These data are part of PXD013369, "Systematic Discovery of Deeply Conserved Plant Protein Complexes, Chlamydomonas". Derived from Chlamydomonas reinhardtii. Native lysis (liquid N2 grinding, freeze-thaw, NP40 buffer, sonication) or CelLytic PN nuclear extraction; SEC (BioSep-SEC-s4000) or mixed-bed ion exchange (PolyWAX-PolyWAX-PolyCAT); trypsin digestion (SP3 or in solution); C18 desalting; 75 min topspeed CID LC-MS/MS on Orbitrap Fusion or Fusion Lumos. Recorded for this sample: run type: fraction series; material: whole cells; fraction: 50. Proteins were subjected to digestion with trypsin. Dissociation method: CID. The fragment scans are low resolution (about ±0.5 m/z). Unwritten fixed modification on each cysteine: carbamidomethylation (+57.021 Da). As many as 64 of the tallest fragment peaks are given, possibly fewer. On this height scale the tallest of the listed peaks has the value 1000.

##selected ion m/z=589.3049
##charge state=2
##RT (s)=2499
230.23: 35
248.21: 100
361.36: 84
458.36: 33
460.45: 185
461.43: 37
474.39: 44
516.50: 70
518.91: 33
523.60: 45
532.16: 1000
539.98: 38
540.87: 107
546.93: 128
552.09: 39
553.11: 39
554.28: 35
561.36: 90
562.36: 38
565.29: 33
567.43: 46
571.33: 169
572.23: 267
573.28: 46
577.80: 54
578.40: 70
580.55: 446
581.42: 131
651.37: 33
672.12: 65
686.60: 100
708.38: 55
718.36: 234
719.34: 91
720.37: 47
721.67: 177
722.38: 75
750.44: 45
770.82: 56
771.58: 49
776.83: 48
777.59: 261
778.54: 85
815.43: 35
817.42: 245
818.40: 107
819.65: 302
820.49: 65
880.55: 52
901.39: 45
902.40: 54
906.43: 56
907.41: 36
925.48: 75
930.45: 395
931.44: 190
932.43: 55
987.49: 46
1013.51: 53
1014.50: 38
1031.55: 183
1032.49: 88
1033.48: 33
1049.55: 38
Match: DRWMEVLTK (firm)
Calculated mass: 1176.5961 Da
Bonds covered: 7 of 8
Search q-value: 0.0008
Residues the ladder does not order: M4-E5
Explained peaks: y2-18 (230.23) | y2 (248.21) | y3 (361.36) | b3 (458.36) | y4 (460.45) | y4 isotope (461.43) | y8(2+) (532.16) | b4-18 (571.33) | b4-17 (572.23) | b4-17 isotope (573.28) | p-18(2+) (580.55) | b5 (718.36) | b5 isotope (719.34) | b6 (817.42) | b6 isotope (818.40) | y7 (906.43) | y7 isotope (907.41) | b7 (930.45) | b7 isotope (931.44) | b8-18 (1013.51) | b8 (1031.55) | b8 isotope (1032.49)